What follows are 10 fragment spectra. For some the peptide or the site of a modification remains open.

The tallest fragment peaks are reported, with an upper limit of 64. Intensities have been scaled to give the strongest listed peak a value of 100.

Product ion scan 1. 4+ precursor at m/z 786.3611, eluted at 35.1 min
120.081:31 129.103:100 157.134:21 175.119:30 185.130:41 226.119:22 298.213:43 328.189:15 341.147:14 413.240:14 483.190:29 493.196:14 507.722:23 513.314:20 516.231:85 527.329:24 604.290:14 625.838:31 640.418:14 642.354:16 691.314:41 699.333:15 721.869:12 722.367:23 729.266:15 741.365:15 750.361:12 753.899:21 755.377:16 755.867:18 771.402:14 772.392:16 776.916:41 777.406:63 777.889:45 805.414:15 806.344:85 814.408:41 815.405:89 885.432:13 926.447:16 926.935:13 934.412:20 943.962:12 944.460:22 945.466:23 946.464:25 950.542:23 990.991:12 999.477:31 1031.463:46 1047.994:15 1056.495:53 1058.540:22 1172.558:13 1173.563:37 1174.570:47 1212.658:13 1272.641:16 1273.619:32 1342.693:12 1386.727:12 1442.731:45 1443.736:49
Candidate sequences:
1. [Carbamidomethyl]-FSSYHVKTAFFHVC[Carbamidomethyl]TQNPQDSQWDR, 0.10
2. FSSYHVKTAFFH[Carbamidomethyl]VC[Carbamidomethyl]TQNPQDSQWDR, 0.10
3. FSSYH[Carbamidomethyl]VKTAFFHVC[Carbamidomethyl]TQNPQDSQWDR, 0.10
4. FSSYHVK[Carbamidomethyl]TAFFHVC[Carbamidomethyl]TQNPQDSQWDR, 0.10
Identified fragments under the best match:
120.081	Imm-F
175.119	y1
341.147	PQD internal
507.722	y8-NH3(2+)
516.231	y8(2+)
604.290	y4
691.314	y5
755.377	b12(2+)
806.344	y6
926.447	b15-H2O(2+)
926.935	b15-NH3(2+)
934.412	y7
999.477	b16(2+)
1031.463	y8
1047.994	b17-NH3(2+)
1056.495	b17(2+)

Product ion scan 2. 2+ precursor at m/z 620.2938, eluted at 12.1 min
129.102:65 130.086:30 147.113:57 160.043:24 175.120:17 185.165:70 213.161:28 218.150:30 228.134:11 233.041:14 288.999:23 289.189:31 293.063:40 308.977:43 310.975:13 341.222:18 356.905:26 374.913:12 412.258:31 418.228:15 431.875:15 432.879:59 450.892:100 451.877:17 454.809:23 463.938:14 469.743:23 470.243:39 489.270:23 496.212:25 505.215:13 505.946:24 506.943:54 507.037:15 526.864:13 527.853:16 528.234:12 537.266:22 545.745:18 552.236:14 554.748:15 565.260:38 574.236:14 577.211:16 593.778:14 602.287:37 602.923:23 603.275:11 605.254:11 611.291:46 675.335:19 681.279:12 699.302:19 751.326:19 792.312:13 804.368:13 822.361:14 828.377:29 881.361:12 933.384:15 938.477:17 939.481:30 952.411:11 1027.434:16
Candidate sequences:
1. IVQAEGEAEAAK, carrying an aluminium ion in place of three protons (+23.958 Da) at an undetermined site, 0.90
Identified fragments:
129.102	y1-H2O
130.086	y1-NH3
147.113	y1
185.165	a2
213.161	b2
218.150	y2
289.189	y3
341.222	b3
412.258	b4
418.228	y4
489.270	y5
505.215	y10-H2O(2+)
537.266	a5
554.748	y11-H2O(2+)
565.260	b5
605.254	b6-NH3
611.291	precursor-H2O(2+)
675.335	y7
751.326	b7
822.361	b8
881.361	y9-H2O
1027.434	y10

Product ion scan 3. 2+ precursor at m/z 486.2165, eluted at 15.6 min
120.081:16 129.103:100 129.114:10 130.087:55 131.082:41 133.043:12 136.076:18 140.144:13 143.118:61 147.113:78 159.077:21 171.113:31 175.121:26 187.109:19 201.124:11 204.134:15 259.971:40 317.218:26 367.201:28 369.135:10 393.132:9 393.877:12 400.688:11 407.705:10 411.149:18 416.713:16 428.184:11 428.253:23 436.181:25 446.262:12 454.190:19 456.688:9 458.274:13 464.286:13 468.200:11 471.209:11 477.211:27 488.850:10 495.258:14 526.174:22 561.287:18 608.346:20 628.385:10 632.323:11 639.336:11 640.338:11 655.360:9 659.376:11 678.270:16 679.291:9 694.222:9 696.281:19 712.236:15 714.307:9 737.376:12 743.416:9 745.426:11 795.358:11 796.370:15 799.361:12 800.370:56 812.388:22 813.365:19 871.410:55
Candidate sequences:
1. SAVEDEGLK and an aluminium ion in place of three protons (+23.958 Da), position not fixed by the fragments, 0.90
Identified fragments:
129.103	y1-H2O
130.087	y1-NH3
131.082	a2
147.113	y1
159.077	b2
317.218	y3
393.132	b4-H2O
411.149	b4
428.253	y4-H2O
446.262	y4
477.211	precursor-H2O(2+)
526.174	b5
561.287	y5
694.222	b7-H2O
696.281	y6-H2O
712.236	b7
795.358	y7-H2O
813.365	y7

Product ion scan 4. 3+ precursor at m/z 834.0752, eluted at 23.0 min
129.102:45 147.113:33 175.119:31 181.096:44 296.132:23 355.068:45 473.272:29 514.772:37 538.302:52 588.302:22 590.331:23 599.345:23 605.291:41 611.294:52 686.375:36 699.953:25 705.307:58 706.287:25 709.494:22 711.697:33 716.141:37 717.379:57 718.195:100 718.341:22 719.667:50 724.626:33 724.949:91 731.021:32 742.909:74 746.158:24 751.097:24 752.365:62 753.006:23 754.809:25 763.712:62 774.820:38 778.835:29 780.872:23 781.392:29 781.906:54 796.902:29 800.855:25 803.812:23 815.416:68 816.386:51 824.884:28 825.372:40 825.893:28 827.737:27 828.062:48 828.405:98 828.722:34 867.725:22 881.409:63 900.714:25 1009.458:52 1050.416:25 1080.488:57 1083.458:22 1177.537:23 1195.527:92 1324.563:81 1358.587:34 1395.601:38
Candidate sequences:
1. KKDQVTAQEIFQDNHEDGPTAK via the M+1 peak, 0.75
Identified fragments:
129.102	b2(2+)
147.113	y1
473.272	y5
514.772	b9(2+)
588.302	y6
599.345	b5
800.855	y14(2+)
827.737	precursor-H2O(3+)
828.062	precursor-NH3(3+)
1083.458	y10
1177.537	y21-NH3(2+)
1358.587	y12

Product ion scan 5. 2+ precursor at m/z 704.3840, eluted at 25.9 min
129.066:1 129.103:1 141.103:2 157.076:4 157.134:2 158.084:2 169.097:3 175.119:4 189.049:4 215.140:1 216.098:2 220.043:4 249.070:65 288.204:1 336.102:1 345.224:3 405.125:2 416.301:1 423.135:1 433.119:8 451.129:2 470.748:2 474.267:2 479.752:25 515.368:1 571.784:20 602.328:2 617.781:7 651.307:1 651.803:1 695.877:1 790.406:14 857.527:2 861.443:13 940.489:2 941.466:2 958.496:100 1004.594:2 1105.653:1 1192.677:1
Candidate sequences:
1. TNSTFNQ[Deamidated]VVLKR, 0.65
2. TNSTFN[Deamidated]QVVLKR, 0.25
Identified fragments under the best match:
175.119	y1
216.098	b2
416.301	y3
515.368	y4
695.877	precursor-NH3(2+)
857.527	y7
1004.594	y8
1105.653	y9
1192.677	y10

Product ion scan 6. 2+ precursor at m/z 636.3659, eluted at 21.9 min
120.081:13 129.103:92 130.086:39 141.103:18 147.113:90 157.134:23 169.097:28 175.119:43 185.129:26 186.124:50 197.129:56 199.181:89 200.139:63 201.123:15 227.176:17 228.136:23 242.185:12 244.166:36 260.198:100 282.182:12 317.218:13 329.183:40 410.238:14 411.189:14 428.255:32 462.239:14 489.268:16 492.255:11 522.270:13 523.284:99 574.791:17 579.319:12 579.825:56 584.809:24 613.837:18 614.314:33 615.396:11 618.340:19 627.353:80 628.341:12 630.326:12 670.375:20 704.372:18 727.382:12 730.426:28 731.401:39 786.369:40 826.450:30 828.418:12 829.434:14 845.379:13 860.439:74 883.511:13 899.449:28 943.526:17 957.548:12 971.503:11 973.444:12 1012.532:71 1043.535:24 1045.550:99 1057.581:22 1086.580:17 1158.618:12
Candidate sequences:
1. IIK[Carbamidomethyl]EEINDIK, 0.75
Identified fragments:
129.103	y1-H2O
130.086	y1-NH3
147.113	y1
199.181	a2
200.139	IN-CO internal
227.176	b2
228.136	IN internal
242.185	y2-H2O
260.198	y2
489.268	y4
523.284	y8(2+)
579.825	y9(2+)
627.353	precursor-H2O(2+)
670.375	b5
731.401	y6
860.439	y7
1012.532	b8
1045.550	y8

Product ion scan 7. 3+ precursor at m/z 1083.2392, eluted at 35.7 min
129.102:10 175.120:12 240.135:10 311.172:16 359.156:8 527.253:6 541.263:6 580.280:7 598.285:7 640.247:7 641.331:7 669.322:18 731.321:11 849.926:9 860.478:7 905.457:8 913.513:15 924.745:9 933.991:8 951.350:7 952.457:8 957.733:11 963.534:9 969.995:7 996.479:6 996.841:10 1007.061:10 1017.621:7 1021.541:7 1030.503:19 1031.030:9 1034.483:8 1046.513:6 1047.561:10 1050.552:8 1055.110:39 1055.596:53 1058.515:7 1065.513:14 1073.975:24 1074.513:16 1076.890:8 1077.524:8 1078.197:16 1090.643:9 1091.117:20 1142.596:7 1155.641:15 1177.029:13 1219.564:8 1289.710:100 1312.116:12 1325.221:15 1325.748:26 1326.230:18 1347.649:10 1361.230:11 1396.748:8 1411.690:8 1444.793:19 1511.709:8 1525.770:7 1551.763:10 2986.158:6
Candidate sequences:
1. ESAAPAAAPTAEAPPPSVVTRPEPQ[Deamidated]ALPSPAIR, 0.40
2. ESAAPAAAPTAEAPPPSVVTRPEPQALPSPAIR via the M+1 peak, 0.35
Identified fragments under the best match:
175.120	y1
240.135	AAP internal
311.172	AAPA internal
359.156	b4
527.253	b6
580.280	b7-H2O
598.285	b7
641.331	a8
669.322	b8
1007.061	y19(2+)
1055.596	y20(2+)
1091.117	y21(2+)
1155.641	y22(2+)
1361.230	y27(2+)
1396.748	y28(2+)
1411.690	b16-H2O

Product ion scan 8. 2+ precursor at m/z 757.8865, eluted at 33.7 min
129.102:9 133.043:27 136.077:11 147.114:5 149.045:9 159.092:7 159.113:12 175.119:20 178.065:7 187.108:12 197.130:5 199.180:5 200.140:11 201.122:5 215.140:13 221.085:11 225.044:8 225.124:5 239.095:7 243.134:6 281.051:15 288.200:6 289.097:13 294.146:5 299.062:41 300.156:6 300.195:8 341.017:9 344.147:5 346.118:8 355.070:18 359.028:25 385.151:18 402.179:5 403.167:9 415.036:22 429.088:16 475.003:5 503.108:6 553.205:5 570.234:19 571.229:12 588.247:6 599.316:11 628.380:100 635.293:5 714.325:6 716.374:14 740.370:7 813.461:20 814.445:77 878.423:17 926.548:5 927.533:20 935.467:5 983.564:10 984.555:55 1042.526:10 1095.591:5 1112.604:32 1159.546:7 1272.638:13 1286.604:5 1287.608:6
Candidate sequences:
1. ELC[Carbamidomethyl]QGLGQ[Deamidated]PGSVLR, 0.98
Identified fragments:
133.043	Imm-C(cam)
159.113	SV-CO internal
175.119	y1
187.108	SV internal
215.140	a2
225.124	b2-H2O
243.134	b2
288.200	y2
289.097	C[Carbamidomethyl]Q internal
300.156	LGQ[Deamidated] internal
300.195	SVL internal
346.118	C[Carbamidomethyl]QG internal
385.151	b3-H2O
402.179	LC[Carbamidomethyl]Q internal
403.167	b3
570.234	b5-H2O
571.229	b5-NH3
588.247	b5
628.380	y6
814.445	y8
927.533	y9
984.555	y10
1095.591	y11-NH3
1112.604	y11
1272.638	y12

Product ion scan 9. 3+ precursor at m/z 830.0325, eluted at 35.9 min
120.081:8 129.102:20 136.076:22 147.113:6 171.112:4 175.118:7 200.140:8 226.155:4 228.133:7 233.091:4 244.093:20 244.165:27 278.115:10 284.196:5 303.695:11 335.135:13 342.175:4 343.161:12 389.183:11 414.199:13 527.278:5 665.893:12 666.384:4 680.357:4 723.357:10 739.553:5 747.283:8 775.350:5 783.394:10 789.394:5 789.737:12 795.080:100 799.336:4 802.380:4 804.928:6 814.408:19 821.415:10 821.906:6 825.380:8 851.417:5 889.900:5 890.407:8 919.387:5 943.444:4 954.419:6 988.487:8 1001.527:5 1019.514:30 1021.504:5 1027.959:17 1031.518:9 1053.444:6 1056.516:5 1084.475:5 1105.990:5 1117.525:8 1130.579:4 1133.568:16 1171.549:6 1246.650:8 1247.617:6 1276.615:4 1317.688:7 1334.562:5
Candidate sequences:
1. YNGVFQ[Deamidated]EC[Carbamidomethyl]C[Carbamidomethyl]QAEDKGAC[Carbamidomethyl]LLPK, 0.98
Identified fragments:
120.081	Imm-F
129.102	y1-H2O
136.076	Imm-Y
147.113	y1
226.155	y2-H2O
244.165	y2
278.115	b2
335.135	b3
825.380	y14(2+)
889.900	y15(2+)
890.407	y15(2+)+i
954.419	y16(2+)
1001.527	y9
1027.959	y17(2+)
1105.990	y19(2+)
1130.579	y10

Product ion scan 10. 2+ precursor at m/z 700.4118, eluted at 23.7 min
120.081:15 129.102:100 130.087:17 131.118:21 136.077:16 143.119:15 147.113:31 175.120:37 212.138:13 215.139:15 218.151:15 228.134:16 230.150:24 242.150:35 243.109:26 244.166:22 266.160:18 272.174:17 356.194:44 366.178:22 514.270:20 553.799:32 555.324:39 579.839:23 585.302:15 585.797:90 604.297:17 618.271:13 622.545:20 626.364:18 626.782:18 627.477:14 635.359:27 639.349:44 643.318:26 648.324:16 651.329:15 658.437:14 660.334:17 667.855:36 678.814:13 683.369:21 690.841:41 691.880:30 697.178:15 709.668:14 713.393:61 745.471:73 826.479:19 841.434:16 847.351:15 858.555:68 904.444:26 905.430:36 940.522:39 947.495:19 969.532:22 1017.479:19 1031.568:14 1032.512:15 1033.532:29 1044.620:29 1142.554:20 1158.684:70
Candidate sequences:
1. IQNWLSAK[Carbamidomethyl]VRK, 0.70
Identified fragments:
129.102	y1-H2O
130.087	y1-NH3
147.113	y1
242.150	b2
356.194	b3
579.839	y9(2+)
635.359	y10-NH3(2+)
658.437	y5
745.471	y6
858.555	y7
1158.684	y9

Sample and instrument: Material from Homo sapiens was analysed. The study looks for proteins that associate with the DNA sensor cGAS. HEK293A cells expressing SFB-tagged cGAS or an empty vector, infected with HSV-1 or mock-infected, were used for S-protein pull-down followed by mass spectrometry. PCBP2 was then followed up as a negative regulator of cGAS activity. Cell lysates immunoprecipitated with S-protein agarose; eluates separated by SDS-PAGE, whole lane cut into 2-mm slices, trypsin-digested, analysed by LC-MS/MS on an Orbitrap Elite; searched with Proteome Discoverer 2.3 against human UniProt. Sample details: strain: HEK293A; material: cell lysate immunoprecipitate; extract: S-protein agarose pull-down, SDS-PAGE gel slices, trypsin digest. enzyme=trypsin. Instrument = LTQ Orbitrap Elite; fragmentation = HCD.